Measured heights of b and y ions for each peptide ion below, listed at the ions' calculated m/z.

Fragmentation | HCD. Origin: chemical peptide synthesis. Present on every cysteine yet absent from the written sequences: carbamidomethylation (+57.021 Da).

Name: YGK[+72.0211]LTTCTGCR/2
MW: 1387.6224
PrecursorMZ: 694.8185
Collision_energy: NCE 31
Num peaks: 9
175.1190 40 y_1+
392.1711 3 y_3+
421.2082 100 b_3+
493.2188 14 y_4+
534.2922 5 b_4+
584.7761 1 y_9++
613.2868 1 y_10++
653.2494 5 y_5+
736.3876 1 b_6+

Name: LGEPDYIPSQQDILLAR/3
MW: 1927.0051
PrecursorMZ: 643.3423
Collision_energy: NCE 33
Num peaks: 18
171.1128 25 b_2+
175.1190 100 y_1+
246.1561 16 y_2+
300.1554 17 b_3+
359.2401 31 y_3+
472.3242 50 y_4+
478.7798 21 y_8++
512.2351 12 b_5+
570.8222 42 y_10++
585.4083 50 y_5+
675.2985 31 b_6+
700.4352 40 y_6+
766.4094 65 y_13++
788.3825 19 b_7+
828.4938 53 y_7+
956.5524 56 y_8+
1043.5844 26 y_9+
1140.6372 45 y_10+

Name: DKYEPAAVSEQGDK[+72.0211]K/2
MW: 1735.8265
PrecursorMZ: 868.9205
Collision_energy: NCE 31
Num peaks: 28
147.1128 13 y_1+
244.1292 29 b_2+
347.2289 48 y_2+
388.1847 1 b_7++
407.1925 29 b_3+
462.2558 3 y_3+
519.2773 5 y_4+
536.2351 49 b_4+
601.3066 7 y_11++
633.2878 4 b_5+
647.3359 9 y_5+
704.3250 4 b_6+
775.3621 9 b_7+
776.3785 5 y_6+
811.4070 7 y_14++
863.4105 26 y_7+
874.4305 8 b_8+
961.4625 3 b_9+
962.4789 14 y_8+
1033.5160 13 y_9+
1090.5051 2 b_10+
1104.5531 8 y_10+
1201.6060 100 y_11+
1218.5637 1 b_11+
1275.5852 2 b_12+
1330.6486 9 y_12+
1390.6121 3 b_13+
1493.7118 8 y_13+

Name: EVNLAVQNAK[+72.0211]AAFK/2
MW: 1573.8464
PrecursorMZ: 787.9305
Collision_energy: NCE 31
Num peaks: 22
147.1128 100 y_1+
229.1183 52 b_2+
294.1812 14 y_2+
343.1612 66 b_3+
365.2183 21 y_3+
411.2294 18 y_7++
436.2554 24 y_4+
456.2453 49 b_4+
475.2587 2 y_8++
527.2824 40 b_5+
626.3508 8 b_6+
707.4086 13 y_6+
754.4094 11 b_7+
821.4516 27 y_7+
868.4523 1 b_8+
949.5101 57 y_8+
1048.5786 71 y_9+
1119.6157 56 y_10+
1139.6055 4 b_10+
1232.6997 10 y_11+
1346.7427 8 y_12+
1428.7482 1 b_13+

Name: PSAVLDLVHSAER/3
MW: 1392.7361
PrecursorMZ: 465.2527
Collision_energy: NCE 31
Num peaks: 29
175.1190 40 y_1+
185.0921 37 b_2+
188.1030 1 y_3++
256.1292 21 b_3+
300.1484 54 y_5++
349.6826 12 y_6++
355.1976 17 b_4+
375.1987 14 y_3+
406.2247 19 y_7++
462.2307 70 y_4+
463.7382 21 y_8++
466.7636 3 b_9++
468.2816 5 b_5+
510.2797 1 b_10++
520.2802 40 y_9++
569.8144 20 y_10++
583.3086 29 b_6+
599.2896 100 y_5+
605.3329 22 y_11++
610.3195 1 b_12++
648.8489 37 y_12++
696.3926 8 b_7+
698.3580 41 y_6+
795.4611 2 b_8+
811.4421 20 y_7+
926.4690 40 y_8+
1039.5531 34 y_9+
1090.5891 1 b_11+
1138.6215 2 y_10+

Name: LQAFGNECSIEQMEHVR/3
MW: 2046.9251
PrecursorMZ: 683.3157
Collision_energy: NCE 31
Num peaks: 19
175.1190 100 y_1+
242.1499 49 b_2+
274.1874 8 y_2+
313.1870 25 b_3+
540.2889 12 y_4+
564.7770 3 y_9++
644.7923 2 y_10++
671.3293 19 y_5+
709.3136 4 y_11++
794.8458 11 y_13++
799.3879 11 y_6+
868.3799 4 y_14++
903.8985 18 y_15++
928.4305 39 y_7+
967.9278 6 y_16++
1041.5146 19 y_8+
1128.5466 10 y_9+
1288.5773 6 y_10+
1531.6628 2 y_12+